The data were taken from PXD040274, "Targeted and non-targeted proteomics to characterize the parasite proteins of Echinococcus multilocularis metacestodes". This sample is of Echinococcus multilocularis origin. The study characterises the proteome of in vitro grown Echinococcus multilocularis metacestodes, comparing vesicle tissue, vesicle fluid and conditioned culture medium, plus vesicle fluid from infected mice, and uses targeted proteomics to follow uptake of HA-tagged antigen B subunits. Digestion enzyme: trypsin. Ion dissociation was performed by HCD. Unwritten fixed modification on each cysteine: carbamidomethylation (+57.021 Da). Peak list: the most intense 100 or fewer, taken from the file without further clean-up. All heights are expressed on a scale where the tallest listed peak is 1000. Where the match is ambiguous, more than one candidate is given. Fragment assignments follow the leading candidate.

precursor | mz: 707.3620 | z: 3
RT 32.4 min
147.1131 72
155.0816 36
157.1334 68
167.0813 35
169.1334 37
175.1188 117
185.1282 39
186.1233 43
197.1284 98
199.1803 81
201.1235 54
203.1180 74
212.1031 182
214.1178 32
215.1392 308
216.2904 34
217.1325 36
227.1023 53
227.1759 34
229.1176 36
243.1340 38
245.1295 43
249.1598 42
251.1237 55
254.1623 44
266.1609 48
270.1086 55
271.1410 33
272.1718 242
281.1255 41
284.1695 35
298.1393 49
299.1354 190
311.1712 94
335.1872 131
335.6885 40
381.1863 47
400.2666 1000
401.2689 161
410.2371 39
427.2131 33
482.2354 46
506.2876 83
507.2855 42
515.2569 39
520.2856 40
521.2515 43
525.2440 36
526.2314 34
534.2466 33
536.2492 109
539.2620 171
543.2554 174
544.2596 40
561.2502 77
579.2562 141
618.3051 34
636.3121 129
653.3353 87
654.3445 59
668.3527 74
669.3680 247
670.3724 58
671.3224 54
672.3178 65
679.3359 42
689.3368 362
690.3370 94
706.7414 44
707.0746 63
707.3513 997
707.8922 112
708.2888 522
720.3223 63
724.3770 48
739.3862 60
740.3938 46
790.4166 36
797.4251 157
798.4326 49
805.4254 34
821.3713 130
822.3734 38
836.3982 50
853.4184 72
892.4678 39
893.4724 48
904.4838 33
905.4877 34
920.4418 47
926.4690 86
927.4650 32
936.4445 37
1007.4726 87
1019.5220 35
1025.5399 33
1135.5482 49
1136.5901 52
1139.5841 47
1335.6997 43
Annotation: y1 = 147.1131 | y3 = 400.2666 | y6 = 669.3680 | y6(2+) = 335.1872 | y8 = 797.4251 | y9 = 926.4690 | y10 = 1025.5399 | y11 = 1139.5841 | y13 = 1335.6997 | y13(2+) = 668.3527 | y15(2+) = 790.4166 | b2 = 243.1340 | a2 = 215.1392 | int(PGD) = 270.1086 | int(PNS-H2O) = 281.1255 | int(PNS) = 299.1354 | int(PVN) = 311.1712 | int(PVNV) = 410.2371 | int(PNSPF) = 543.2554 | y6(2+) iso1 = 335.6885 | y3 iso1 = 401.2689 | int(PNSPF) iso1 = 544.2596 | y6 iso1 = 670.3724 | y8 iso1 = 798.4326 | y9 iso1 = 927.4650
Sequence: EIPNSPFPVNVEGAPGDPRK (0.99)
Theoretical neutral mass: 2119.0698 Da
Error: -2.7 ppm
Bonds covered: 10 of 19
Protein's organism: Echinococcus multilocularis
Measured neutral mass: 2119.064 Da